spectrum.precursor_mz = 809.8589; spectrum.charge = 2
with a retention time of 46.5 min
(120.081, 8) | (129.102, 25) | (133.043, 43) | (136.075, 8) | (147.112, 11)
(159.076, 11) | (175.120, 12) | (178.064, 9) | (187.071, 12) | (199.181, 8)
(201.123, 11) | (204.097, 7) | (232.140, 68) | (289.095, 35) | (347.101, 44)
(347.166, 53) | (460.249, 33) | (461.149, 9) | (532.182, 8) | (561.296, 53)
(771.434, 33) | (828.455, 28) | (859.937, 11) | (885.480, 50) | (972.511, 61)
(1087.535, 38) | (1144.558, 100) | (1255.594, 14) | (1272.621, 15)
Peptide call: DAC(cam)QGDSGGPLTIDGR (0.99)
Calculated monoisotopic mass: 1617.7053 Da
Source protein: Peptidase S1 domain-containing protein (A0A7M7GCK5)
Protein positions: 208-223
Neutral mass: 1617.703 Da
Residues the ladder does not order: D1-A2, P10-L11
What each peak is:
175.120 y1
232.140 y2
347.166 y3
460.249 y4
561.296 y5
771.434 y7
828.455 y8
885.480 y9
972.511 y10
1087.535 y11
1144.558 y12
1272.621 y13
187.071 b2
347.101 b3
532.182 b5
1255.594 y13-NH3
159.076 a2
289.095 internal C(cam)Q
133.043 imm C(cam)

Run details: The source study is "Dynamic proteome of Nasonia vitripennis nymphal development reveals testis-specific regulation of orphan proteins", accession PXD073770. Source organism: Nasonia vitripennis. The enzyme used for digestion was trypsin. The mass spectrometer was Q Exactive HF.